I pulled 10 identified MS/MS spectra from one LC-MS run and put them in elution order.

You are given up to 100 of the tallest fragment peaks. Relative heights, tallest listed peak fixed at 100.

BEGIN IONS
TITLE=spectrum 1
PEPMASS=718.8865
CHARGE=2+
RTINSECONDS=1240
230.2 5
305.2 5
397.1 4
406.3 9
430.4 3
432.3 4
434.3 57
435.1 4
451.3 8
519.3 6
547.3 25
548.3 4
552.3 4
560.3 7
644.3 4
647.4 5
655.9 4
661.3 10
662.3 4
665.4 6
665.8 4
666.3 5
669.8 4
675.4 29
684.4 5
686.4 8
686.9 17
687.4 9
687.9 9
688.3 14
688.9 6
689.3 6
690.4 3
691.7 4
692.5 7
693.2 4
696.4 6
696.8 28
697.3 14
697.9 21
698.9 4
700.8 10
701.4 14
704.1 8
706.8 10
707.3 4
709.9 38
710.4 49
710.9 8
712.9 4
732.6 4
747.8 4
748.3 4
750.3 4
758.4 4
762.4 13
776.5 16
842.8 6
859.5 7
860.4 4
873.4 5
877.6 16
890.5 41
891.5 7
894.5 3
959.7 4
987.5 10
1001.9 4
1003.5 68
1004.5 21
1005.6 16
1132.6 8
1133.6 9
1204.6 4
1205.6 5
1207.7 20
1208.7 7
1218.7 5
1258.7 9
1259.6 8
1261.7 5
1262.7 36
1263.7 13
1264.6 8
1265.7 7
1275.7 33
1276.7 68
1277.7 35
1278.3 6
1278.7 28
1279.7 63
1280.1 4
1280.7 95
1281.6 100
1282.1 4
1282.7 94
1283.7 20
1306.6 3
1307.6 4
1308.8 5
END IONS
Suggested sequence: [TMTpro]-EIQTTQQER
Match probability: 99%
Intensity explained: 31% | Protein's organism: Homo sapiens
Assigned peaks: 406.3 -> a1 | 432.3 -> y3 | 434.3 -> b1 | 519.3 -> a2 | 547.3 -> b2 | 548.3 -> b2+i | 560.3 -> y4 | 644.3 -> y5-17 | 647.4 -> a3 | 661.3 -> y5 | 662.3 -> y5+i | 675.4 -> b3 | 710.4 -> precursor-18^2 | 758.4 -> b4-18 | 762.4 -> y6 | 776.5 -> b4 | 859.5 -> b5-18 | 877.6 -> b5 | 890.5 -> y7 | 891.5 -> y7+i | 1003.5 -> y8 | 1004.5 -> y8+i | 1133.6 -> b7 | 1262.7 -> b8 | 1263.7 -> b8+i

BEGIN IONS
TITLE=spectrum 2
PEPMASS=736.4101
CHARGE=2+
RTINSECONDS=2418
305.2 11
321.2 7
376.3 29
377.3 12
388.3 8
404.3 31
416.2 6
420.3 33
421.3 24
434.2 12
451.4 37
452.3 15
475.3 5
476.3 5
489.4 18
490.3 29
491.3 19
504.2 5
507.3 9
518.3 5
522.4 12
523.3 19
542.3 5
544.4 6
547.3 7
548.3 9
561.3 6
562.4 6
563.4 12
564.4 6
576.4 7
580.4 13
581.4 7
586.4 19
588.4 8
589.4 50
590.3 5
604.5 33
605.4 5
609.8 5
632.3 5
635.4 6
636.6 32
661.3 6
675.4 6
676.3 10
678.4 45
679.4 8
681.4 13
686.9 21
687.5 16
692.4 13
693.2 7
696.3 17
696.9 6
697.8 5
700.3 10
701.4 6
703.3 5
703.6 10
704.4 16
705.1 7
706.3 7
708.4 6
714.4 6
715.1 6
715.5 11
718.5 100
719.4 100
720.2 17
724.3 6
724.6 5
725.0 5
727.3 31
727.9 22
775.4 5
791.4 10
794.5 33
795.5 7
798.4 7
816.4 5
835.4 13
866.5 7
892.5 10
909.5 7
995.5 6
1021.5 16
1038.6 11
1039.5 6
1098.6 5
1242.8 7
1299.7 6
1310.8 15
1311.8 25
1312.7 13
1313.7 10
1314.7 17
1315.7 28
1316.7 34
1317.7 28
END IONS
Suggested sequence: [TMTpro]-EEDLTEK[TMTpro]
Match probability: 90%
Intensity explained: 20% | Protein's organism: Homo sapiens
Assigned peaks: 434.2 -> b1 | 451.4 -> y1 | 452.3 -> y1+i | 562.4 -> y2-18 | 563.4 -> b2 | 564.4 -> b2+i | 580.4 -> y2 | 678.4 -> b3 | 679.4 -> b3+i | 681.4 -> y3 | 727.3 -> precursor-18^2 | 791.4 -> b4 | 794.5 -> y4 | 795.5 -> y4+i | 892.5 -> b5 | 909.5 -> y5 | 1021.5 -> b6 | 1038.6 -> y6 | 1039.5 -> y6+i

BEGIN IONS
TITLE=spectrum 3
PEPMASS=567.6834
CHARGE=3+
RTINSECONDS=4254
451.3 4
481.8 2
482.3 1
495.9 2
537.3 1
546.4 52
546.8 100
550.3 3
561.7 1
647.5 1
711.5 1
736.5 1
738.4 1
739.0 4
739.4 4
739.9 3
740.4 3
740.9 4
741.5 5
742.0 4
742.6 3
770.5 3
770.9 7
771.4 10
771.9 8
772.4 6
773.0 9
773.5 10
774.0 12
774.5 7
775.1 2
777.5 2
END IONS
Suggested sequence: [TMTpro]-RIGYPVM[Oxidation]IK[TMTpro]
Match probability: 90%
Intensity explained: 21% | Protein's organism: Homo sapiens
Assigned peaks: 451.3 -> y1 | 495.9 -> b6^2 | 546.4 -> a2 or y2-18

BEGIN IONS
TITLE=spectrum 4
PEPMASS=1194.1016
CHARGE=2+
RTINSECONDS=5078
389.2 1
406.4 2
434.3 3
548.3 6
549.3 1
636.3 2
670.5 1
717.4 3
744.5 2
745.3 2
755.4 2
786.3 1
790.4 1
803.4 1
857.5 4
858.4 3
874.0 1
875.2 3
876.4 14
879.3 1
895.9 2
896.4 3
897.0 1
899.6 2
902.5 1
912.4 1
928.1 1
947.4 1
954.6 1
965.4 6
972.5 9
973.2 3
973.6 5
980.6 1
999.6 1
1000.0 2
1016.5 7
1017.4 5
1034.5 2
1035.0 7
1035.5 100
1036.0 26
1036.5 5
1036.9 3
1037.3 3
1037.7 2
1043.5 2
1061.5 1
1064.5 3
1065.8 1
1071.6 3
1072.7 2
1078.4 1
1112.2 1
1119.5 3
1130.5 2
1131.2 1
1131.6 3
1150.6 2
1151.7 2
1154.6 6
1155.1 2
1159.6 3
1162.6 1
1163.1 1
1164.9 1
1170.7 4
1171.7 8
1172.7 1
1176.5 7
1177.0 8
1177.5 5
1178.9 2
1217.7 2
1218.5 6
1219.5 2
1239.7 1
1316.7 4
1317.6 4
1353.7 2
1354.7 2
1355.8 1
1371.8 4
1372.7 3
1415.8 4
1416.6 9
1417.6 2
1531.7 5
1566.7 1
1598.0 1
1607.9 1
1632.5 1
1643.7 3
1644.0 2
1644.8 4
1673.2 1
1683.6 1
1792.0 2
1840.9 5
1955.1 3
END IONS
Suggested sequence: [TMTpro]-ENPVLDVVSNPEQTAGEER
Match probability: 90%
Intensity explained: 19% | Protein's organism: Homo sapiens
Assigned peaks: 434.3 -> b1 | 548.3 -> b2 | 549.3 -> b2+i | 744.5 -> b4 | 857.5 -> b5 | 972.5 -> b6 | 1016.5 -> y9 | 1017.4 -> y9+i | 1071.6 -> b7 | 1072.7 -> b7+i | 1130.5 -> y10 | 1170.7 -> b8 | 1217.7 -> y11 | 1316.7 -> y12 | 1317.6 -> y12+i | 1353.7 -> b10-18 | 1371.8 -> b10 | 1372.7 -> b10+i | 1415.8 -> y13 | 1643.7 -> y15 | 1955.1 -> b16

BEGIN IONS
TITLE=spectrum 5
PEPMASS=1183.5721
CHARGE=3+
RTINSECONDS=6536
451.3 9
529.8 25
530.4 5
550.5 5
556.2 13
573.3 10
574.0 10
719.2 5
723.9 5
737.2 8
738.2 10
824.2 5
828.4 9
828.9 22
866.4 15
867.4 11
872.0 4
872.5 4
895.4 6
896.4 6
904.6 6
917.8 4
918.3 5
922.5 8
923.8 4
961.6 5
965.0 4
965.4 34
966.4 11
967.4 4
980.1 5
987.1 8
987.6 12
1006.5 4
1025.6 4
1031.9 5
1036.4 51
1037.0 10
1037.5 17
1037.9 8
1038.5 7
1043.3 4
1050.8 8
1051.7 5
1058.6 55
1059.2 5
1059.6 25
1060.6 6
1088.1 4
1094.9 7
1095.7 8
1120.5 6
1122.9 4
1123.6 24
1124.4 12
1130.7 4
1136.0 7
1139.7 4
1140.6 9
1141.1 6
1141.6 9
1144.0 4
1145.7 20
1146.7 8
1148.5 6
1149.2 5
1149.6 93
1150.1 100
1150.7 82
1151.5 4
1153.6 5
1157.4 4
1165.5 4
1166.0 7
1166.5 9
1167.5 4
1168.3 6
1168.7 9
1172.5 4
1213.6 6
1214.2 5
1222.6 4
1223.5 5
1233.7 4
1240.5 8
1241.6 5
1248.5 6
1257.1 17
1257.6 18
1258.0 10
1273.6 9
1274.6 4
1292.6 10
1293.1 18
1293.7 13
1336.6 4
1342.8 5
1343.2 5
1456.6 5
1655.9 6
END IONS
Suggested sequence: [Acetyl]-VDSTEYEVASQPEVETSPLGDGASPGPEQVK[TMTpro]
Match probability: 99%
Intensity explained: 39% | Protein's organism: Homo sapiens
Assigned peaks: 451.3 -> y1 | 529.8 -> y7^2 | 550.5 -> y2 | 556.2 -> b5-18 | 573.3 -> y8^2 | 828.4 -> y14^2 | 866.4 -> b7 | 867.4 -> b7+i | 872.0 -> y15^2 | 904.6 -> y5 | 922.5 -> y16^2 | 961.6 -> y6 | 965.4 -> b8 | 966.4 -> b8+i | 1037.0 -> y18^2 | 1058.6 -> y7 | 1123.6 -> b10 | 1124.4 -> b10+i | 1140.6 -> y20-18^2 | 1145.7 -> y8 | 1146.7 -> y8+i | 1150.1 -> y20^2 | 1257.6 -> y22^2 | 1273.6 -> y10 | 1274.6 -> y10+i | 1293.1 -> y23^2 | 1655.9 -> y14

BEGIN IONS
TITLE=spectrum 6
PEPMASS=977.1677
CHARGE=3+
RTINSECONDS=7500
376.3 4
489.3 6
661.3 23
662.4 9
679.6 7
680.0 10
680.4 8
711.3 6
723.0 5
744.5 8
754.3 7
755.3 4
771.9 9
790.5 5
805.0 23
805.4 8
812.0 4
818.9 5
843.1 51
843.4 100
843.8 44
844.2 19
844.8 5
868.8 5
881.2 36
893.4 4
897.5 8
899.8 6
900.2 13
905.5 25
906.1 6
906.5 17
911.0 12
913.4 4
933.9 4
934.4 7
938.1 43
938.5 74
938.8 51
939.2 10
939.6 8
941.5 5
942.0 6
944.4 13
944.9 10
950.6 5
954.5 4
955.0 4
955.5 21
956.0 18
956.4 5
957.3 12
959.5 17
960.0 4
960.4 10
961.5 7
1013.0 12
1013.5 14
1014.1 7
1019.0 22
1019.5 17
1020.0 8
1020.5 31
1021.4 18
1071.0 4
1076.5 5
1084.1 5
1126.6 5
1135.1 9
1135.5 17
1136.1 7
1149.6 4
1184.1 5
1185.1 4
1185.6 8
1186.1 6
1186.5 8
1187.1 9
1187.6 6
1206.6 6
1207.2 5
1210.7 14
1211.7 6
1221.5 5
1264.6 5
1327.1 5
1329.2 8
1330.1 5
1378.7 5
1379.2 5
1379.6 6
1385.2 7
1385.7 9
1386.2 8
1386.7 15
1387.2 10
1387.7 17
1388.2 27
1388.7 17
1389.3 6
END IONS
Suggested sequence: [TMTpro]-ALGDEDDLAK[TMTpro]REDEFVDLGDV
Match probability: 90%
Intensity explained: 37% | Protein's organism: Homo sapiens
Assigned peaks: 376.3 -> b1 | 489.3 -> b2 | 661.3 -> b4 | 662.4 -> b4+i | 680.0 -> b13^3 | 771.9 -> b15^3 | 790.5 -> b5 | 805.0 -> b16^3 | 818.9 -> b10^2 | 843.4 -> b17^3 | 881.2 -> b18^3 | 893.4 -> y8 | 897.5 -> b11^2 | 905.5 -> b6 | 938.5 -> b20^3 | 955.5 -> y14^2 | 1013.0 -> y15^2 | 1019.0 -> b13^2 | 1020.5 -> b7 | 1021.4 -> b7+i | 1135.5 -> y17^2 | 1206.6 -> b16^2

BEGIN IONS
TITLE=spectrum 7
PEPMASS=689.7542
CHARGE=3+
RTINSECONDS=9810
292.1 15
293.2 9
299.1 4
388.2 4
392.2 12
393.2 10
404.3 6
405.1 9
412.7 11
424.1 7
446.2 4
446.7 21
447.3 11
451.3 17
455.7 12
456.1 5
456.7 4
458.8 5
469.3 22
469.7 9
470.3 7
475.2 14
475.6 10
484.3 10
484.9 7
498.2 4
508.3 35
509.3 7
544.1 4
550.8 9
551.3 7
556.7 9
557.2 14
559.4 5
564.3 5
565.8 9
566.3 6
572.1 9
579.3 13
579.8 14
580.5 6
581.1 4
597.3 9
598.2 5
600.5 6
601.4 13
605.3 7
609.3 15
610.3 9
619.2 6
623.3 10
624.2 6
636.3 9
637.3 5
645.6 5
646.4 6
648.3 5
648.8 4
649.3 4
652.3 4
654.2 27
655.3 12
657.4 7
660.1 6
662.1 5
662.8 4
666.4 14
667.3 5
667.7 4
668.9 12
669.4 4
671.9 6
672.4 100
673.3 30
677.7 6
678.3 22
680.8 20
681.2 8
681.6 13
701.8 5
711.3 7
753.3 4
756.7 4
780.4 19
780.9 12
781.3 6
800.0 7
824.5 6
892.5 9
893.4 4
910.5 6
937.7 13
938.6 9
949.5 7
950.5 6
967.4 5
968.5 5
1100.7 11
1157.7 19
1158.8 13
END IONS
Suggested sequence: [TMTpro]-VPPLLIYGPFGTGK[TMTpro]
Match probability: 99%
Intensity explained: 25% | Protein's organism: Homo sapiens
Assigned peaks: 404.3 -> b1 | 451.3 -> y1 | 484.3 -> y7^2 | 508.3 -> y2 | 509.3 -> y2+i | 550.8 -> b7^2 | 565.8 -> y8^2 | 579.3 -> b8^2 | 609.3 -> y3 | 666.4 -> y4 | 667.3 -> y4+i | 780.4 -> b12^2 | 824.5 -> b5 | 892.5 -> y6-18 | 893.4 -> y6-18+i | 910.5 -> y6 | 937.7 -> b6 | 938.6 -> b6+i | 1100.7 -> b7 | 1157.7 -> b8 | 1158.8 -> b8+i

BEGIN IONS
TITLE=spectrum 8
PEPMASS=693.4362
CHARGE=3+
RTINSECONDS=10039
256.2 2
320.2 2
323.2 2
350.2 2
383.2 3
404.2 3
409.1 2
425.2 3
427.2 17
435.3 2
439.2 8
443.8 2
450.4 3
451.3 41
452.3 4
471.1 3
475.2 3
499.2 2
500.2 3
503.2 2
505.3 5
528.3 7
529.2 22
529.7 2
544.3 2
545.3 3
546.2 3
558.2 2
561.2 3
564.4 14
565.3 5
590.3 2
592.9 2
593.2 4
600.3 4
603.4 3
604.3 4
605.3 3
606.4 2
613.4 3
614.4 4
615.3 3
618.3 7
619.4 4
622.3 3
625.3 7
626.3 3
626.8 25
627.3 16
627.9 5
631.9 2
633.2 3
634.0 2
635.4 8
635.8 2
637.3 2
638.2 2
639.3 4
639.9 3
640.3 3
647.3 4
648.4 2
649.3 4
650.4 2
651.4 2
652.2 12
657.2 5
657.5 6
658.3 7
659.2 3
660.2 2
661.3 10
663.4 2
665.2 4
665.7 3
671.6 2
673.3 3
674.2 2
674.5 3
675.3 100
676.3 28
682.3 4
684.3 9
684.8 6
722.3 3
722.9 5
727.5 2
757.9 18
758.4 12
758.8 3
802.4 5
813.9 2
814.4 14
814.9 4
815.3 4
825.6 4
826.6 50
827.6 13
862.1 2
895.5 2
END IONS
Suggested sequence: [TMTpro]-VPIIVPIM[Oxidation]M[Oxidation]LAIK[TMTpro]
Match probability: 99%
Intensity explained: 29%
Assigned peaks: 404.2 -> b1 | 451.3 -> y1 | 452.3 -> y1+i | 564.4 -> y2 | 565.3 -> y2+i | 614.4 -> b3 | 626.8 -> y8^2 | 635.4 -> y3 | 727.5 -> b4 | 757.9 -> b11^2 | 814.4 -> b12^2 | 826.6 -> b5 | 827.6 -> b5+i

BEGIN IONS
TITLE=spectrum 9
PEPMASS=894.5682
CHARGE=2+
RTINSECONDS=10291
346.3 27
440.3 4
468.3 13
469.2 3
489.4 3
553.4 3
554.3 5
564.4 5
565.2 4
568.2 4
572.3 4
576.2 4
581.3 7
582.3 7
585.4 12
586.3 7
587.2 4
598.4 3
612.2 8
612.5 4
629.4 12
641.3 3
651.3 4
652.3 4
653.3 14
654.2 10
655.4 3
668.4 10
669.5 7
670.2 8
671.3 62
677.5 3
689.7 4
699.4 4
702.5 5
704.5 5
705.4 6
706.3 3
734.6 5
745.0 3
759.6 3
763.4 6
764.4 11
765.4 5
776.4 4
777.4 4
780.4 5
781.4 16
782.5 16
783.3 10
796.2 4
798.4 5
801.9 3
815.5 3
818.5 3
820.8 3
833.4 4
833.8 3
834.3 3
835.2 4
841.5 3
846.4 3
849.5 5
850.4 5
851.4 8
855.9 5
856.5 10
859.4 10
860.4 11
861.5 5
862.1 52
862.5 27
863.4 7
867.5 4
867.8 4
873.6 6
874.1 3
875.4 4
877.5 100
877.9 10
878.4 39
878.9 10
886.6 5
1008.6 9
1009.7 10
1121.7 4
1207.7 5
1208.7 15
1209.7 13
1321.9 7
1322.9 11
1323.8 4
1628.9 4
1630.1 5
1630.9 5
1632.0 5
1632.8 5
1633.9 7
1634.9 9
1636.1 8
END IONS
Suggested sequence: [TMTpro]-YISLLPVIPVTLR
Match probability: 90%
Intensity explained: 23% | Protein's organism: Homo sapiens
Assigned peaks: 440.3 -> a1 | 468.3 -> b1 | 469.2 -> b1+i | 553.4 -> a2 | 581.3 -> b2 | 585.4 -> y5 | 668.4 -> b3 | 763.4 -> b4-18 | 764.4 -> b4-17 | 765.4 -> b4-17+i | 780.4 -> y7-17 | 781.4 -> b4 | 877.5 -> y8-17 or b5-17 | 1207.7 -> y11

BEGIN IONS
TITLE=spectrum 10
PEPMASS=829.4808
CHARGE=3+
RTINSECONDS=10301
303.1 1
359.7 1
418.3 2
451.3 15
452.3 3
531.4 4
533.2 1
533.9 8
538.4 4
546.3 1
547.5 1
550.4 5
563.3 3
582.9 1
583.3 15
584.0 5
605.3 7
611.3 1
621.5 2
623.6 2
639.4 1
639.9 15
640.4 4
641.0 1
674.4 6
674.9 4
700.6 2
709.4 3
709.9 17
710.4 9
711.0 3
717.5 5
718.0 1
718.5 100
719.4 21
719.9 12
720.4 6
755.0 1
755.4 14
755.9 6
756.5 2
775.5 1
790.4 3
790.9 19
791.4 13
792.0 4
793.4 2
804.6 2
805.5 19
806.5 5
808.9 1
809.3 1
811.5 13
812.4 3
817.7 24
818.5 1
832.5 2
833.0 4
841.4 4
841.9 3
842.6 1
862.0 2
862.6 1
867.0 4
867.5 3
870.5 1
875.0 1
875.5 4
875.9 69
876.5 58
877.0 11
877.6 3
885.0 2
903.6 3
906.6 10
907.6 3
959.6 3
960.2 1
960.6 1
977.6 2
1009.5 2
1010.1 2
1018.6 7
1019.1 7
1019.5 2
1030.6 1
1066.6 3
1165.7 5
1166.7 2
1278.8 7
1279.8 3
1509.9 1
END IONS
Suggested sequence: [TMTpro]-ILPFQYVLC[Carbamidomethyl]AATSPAVK[TMTpro]
Match probability: 99%
Intensity explained: 58% | Protein's organism: Homo sapiens
Assigned peaks: 451.3 -> y1 | 452.3 -> y1+i | 531.4 -> b2 | 533.9 -> b6^2 | 550.4 -> y2 | 583.3 -> b7^2 | 621.5 -> y3 | 639.9 -> b8^2 | 718.5 -> y4 | 719.4 -> y4+i | 719.9 -> b9^2 | 755.4 -> b10^2 | 790.9 -> b11^2 | 805.5 -> y5 | 806.5 -> y5+i | 832.5 -> b12-18^2 | 841.4 -> b12^2 | 875.9 -> b13-18^2 | 885.0 -> b13^2 | 903.6 -> b5 | 906.6 -> y6 | 907.6 -> y6+i | 959.6 -> y7-18 | 977.6 -> y7 | 1018.6 -> b16^2 | 1066.6 -> b6 | 1165.7 -> b7 | 1166.7 -> b7+i | 1278.8 -> b8 | 1279.8 -> b8+i | 1509.9 -> b10

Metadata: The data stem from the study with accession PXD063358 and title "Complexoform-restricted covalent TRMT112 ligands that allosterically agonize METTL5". The sample originates from Homo sapiens. Chemical proteomic (activity-based protein profiling) study of bicyclopyrrolidine acrylamide stereoprobes to find proteins they engage stereoselectively in human cancer cells, leading to a TRMT112 ligand that acts only in the METTL5 complex. These runs are fractions of one TMT multiplex from protein-directed ABPP in Ramos cells pretreated with non-alkyne competitors or DMSO and then with stereomatched alkyne probes. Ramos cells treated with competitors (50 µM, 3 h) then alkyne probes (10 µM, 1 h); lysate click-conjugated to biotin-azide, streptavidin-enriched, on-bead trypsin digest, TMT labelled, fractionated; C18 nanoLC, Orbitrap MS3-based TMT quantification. Conditions of this sample: strain: Ramos; material: cells; extract: streptavidin enrichment of probe-labelled proteins (protein-directed ABPP); method: TMT multiplex, MS3, Orbitrap; multiplexed conditions: DMSO or competitors FWG-1A, FWG-1B, FWG-2A, FWG-2B (50 µM, 3 h) followed by alkyne probes FWG-3A, FWG-3B, FWG-4A, FWG-4B (10 µM, 1 h); fraction: 03. Digestion enzyme: trypsin. Ion dissociation was performed by CID. The fragment scans are low resolution (about ±0.5 m/z).